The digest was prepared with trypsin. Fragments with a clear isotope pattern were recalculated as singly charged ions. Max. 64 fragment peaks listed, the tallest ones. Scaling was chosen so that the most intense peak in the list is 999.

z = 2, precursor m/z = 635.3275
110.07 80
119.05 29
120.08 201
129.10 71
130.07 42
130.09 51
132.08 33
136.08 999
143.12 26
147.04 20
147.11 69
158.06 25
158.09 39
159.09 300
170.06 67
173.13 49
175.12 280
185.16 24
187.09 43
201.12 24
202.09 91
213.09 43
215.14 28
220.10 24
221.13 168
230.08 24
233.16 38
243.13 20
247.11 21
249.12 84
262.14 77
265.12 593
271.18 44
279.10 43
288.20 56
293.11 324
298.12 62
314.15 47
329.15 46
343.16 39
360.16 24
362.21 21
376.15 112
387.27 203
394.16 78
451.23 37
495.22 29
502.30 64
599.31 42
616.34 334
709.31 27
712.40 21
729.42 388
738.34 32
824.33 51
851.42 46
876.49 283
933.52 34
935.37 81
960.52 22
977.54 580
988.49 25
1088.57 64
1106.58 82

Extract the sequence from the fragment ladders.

Precursor: m/z 635.3275; charge: 2+; neutral mass: 1268.640 Da.

y series from the C-terminal end, starting value H2O + H+ (19.018):
y1 175.12: +156.10 = R
y2 288.20: +113.08 = L/I
y3 387.27: +99.07 = V
y4 502.30: +115.03 = D
y5 616.34: +114.04 = N
y6 729.42: +113.08 = L/I
y7 876.49: +147.07 = F
y8 977.54: +101.05 = T
y9 1106.58: +129.04 = E
Spacing between the final y ion and MH+: 163.07 = Y

Here is the b series, read from the N-terminus and starting from a proton (1.007):
b2 293.11: +292.10 = a gap, perhaps E + Y
b3 394.16: +101.05 = T

Peptide match YETFINDVLR; calc. mass 1268.640 Da. Note that the steps do not separate L from I.

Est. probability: 99%
Marked peaks:
120.08 immonium F
136.08 immonium Y
158.09 y1-NH3
175.12 y1
221.13 internal TF-CO
230.08 internal ND
249.12 internal TF
265.12 a2
271.18 y2-NH3
288.20 y2
293.11 b2
329.15 internal NDV
343.16 internal IND
376.15 b3-H2O
387.27 y3
394.16 b3
502.30 y4
599.31 y5-NH3
616.34 y5
712.40 y6-NH3
729.42 y6
876.49 y7
960.52 y8-NH3
977.54 y8
1088.57 y9-H2O
1106.58 y9